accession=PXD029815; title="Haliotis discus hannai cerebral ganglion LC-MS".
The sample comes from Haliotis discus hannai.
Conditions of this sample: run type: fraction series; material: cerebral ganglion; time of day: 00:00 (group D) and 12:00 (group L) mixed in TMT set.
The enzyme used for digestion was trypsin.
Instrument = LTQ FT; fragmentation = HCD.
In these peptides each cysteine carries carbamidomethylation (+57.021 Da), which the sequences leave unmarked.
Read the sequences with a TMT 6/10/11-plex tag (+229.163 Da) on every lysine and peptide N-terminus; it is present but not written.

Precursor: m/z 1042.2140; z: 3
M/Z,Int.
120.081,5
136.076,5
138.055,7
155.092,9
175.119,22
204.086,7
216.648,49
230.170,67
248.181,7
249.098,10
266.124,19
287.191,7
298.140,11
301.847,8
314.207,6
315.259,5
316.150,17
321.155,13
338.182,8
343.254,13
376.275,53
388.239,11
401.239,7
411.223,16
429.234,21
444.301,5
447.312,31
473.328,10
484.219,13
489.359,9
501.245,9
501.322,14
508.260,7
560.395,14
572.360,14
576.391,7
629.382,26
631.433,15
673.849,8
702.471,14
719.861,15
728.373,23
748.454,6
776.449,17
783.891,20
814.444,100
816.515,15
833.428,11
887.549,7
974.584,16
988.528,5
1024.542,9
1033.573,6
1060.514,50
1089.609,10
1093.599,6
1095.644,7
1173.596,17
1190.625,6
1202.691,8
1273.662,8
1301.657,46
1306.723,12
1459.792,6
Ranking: not identified